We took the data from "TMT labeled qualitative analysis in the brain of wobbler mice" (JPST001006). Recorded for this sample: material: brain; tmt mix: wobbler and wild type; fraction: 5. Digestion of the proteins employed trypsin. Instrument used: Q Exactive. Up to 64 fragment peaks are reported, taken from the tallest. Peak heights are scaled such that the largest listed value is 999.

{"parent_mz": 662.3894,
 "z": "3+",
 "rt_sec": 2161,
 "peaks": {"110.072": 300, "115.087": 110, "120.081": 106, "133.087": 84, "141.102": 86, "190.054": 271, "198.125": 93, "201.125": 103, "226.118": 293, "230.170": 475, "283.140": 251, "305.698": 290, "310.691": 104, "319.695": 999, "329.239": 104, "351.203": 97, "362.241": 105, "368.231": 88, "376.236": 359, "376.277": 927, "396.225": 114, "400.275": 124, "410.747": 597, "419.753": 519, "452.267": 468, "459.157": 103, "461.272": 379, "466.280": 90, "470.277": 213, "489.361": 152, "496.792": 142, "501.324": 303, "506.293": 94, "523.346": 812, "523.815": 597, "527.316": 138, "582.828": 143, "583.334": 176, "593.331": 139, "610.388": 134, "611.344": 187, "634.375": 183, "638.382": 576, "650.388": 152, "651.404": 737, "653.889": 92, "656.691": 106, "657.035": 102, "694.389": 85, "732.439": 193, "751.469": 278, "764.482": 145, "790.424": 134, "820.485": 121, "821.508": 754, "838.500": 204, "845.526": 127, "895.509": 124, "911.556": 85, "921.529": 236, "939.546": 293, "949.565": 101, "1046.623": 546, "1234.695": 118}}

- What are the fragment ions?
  {"319.695": "b4(2+)", "376.277": "y1", "523.346": "y2", "821.508": "y5", "651.404": "y3", "410.747": "b6-H2O(2+)", "523.815": "y7(2+)", "638.382": "b4", "1046.623": "y7", "419.753": "b6(2+)", "230.170": "intact tag", "461.272": "b7-H2O(2+)", "376.236": "b5(2+)", "501.324": "b3", "110.072": "imm(H)", "226.118": "internal-PQ", "939.546": "b7", "751.469": "b5", "283.140": "internal-PQG", "921.529": "b7-H2O", "470.277": "b7(2+)", "838.500": "b6", "611.344": "b10(2+)", "634.375": "y3-NH3", "583.334": "b9(2+) iso1", "764.482": "y4", "582.828": "b9(2+)", "610.388": "a4", "400.275": "b2", "820.485": "b6-H2O", "1234.695": "y9", "396.225": "internal-PQGL", "120.081": "imm(F)", "329.239": "b1", "310.691": "b4-H2O(2+)", "201.125": "internal-LS", "949.565": "y6", "198.125": "internal-PQ-CO", "911.556": "a7"}

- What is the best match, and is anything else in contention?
    (+229.16)-VATHLSTPQGLQFK(+229.16) (0.99)